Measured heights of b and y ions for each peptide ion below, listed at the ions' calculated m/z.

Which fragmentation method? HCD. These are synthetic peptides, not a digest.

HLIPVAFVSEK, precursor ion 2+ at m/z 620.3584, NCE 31
251.150(100%) [b2];876.483(97%) [y8];989.567(56%) [y9];364.234(47%) [b3];363.187(16%) [y3]
1102.651(14%) [y10];680.361(10%) [y6];462.256(9%) [y4];609.324(8%) [y5];147.113(8%) [y1]
778.461(7%) [b7];631.393(7%) [b6];779.430(4%) [y7];438.745(3%) [y8^2];276.155(3%) [y2]
389.734(2%) [b7^2];1093.604(2%) [b10];560.355(2%) [b5];964.561(1%) [b9]

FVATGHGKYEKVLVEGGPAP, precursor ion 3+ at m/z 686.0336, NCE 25
971.015(100%) [b19^2];116.071(60%) [y1];886.970(54%) [b17^2];905.478(12%) [y18^2];935.497(7%) [b18^2]
247.144(7%) [b2];765.427(6%) [b14^2];829.949(5%) [b15^2];187.108(5%) [y2];284.160(3%) [y3]
858.459(3%) [b16^2];715.893(3%) [b13^2];613.309(2%) [b6];659.351(2%) [b12^2];318.181(1%) [b3]
869.960(1%) [y17^2];798.426(1%) [b8];527.246(1%) [y6];819.436(1%) [y16^2];609.817(1%) [b11^2]
790.925(1%) [y15^2];341.182(1%) [y4];419.229(1%) [b4];1090.532(1%) [b10];545.769(1%) [b10^2]
626.314(1%) [y7];398.203(1%) [y5];961.489(1%) [b9];955.013(1%) [y19^2];670.331(1%) [b7]

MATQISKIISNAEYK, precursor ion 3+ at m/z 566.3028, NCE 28
783.430(100%) [y14^2];747.912(98%) [y13^2];711.331(80%) [y6];824.415(44%) [y7];203.085(31%) [b2]
633.359(30%) [y11^2];310.176(28%) [y2];937.499(24%) [y8];873.486(23%) [b8];576.817(21%) [y10^2]
697.388(20%) [y12^2];147.113(16%) [y1];760.402(13%) [b7];1152.626(12%) [y10];624.299(12%) [y5]
545.275(8%) [b5];510.256(7%) [y4];1065.594(7%) [y9];304.133(4%) [b3];432.191(4%) [b4]
632.307(4%) [b6];533.301(4%) [y9^2];412.711(4%) [y7^2];380.705(2%) [b7^2]

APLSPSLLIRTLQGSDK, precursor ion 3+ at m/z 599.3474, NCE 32
757.930(100%) [y14^2];714.414(84%) [y13^2];814.473(65%) [y15^2];169.097(19%) [b2];862.999(7%) [y16^2]
406.193(7%) [y4];369.213(7%) [b4];665.888(7%) [y12^2];282.181(6%) [b3];147.113(5%) [y1]
666.382(4%) [b7];1017.569(4%) [y9];262.140(3%) [y2];904.485(3%) [y8];622.372(3%) [y11^2]
534.252(2%) [y5];1130.653(2%) [y10];565.830(2%) [y10^2];748.384(1%) [y7];349.172(1%) [y3]
1427.822(1%) [y13];1243.737(1%) [y11];1330.769(1%) [y12]

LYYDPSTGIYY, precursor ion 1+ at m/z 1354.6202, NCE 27
1010.483(100%) [b9];800.383(91%) [y7];897.399(44%) [b8];1173.546(34%) [b10];840.377(20%) [b7]
915.409(14%) [y8];555.245(11%) [b4];739.330(9%) [b6];1078.473(7%) [y9];277.155(6%) [b2]
652.298(4%) [b5];616.298(4%) [y5];345.145(3%) [y2];440.218(2%) [b3];703.330(1%) [y6]
1241.536(1%) [y10];515.250(1%) [y4]